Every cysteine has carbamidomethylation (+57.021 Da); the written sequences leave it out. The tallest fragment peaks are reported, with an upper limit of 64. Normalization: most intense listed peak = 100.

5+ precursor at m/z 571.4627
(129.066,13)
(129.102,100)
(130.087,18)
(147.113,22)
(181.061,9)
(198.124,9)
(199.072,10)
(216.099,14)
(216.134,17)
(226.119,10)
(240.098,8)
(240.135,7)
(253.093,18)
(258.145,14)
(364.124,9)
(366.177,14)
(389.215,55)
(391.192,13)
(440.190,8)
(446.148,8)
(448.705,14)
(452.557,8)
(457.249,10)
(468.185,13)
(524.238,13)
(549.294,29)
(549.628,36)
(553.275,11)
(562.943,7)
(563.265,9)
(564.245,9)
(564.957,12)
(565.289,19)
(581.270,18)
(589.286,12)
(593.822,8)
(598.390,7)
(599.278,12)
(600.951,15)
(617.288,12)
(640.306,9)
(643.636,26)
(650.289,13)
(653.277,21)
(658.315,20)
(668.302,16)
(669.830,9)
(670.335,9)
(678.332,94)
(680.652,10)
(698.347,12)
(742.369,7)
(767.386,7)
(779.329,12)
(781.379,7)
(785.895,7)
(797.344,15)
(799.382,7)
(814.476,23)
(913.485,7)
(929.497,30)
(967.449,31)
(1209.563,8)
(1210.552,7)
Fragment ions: y1 = 147.113, y4 = 389.215, y7 = 658.315, y9 = 913.485, y9(2+) = 457.249, y11(2+) = 565.289, y13(2+) = 678.332, y13(3+) = 452.557, y15(2+) = 785.895, y17(3+) = 600.951, y19(3+) = 643.636, b2 = 216.099, b4 = 468.185, b5 = 581.270, b6 = 668.302, b7 = 797.344, y1-H2O = 129.102, y1-NH3 = 130.087, y2-NH3 = 258.145, y7-H2O = 640.306, b2-NH3 = 199.072, b5-NH3 = 564.245, b6-H2O = 650.289, b7-H2O = 779.329, a4 = 440.190, a5 = 553.275, int GA = 129.066, int SK-H2O = 198.124, int SK = 216.134, int DH = 253.093, int DHL = 366.177, int PETDR = 599.278, int PETDRV = 698.347
Proposed peptide: SQDHLSEQGADDSKPETDRVPGDGGQK 99%
Modified residues: none | Monoisotopic mass: 2852.2809 Da | Bonds covered: 14 of 26 | Source protein: Break repair meiotic recombinase recruitment factor 1 (BRME1, Q0VDD7) | Residues: 208-234 | Species: Homo sapiens | Observed mass: 2852.277 Da | Order not fixed by the main ion series: S1-Q2, D3-H4, G9-A10, S13-K14, P15-E16, T17-D18, R19-V20, P21-D23, G24-Q26

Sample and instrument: The sample analysed here came from Homo sapiens. For these spectra the fragmentation method was HCD.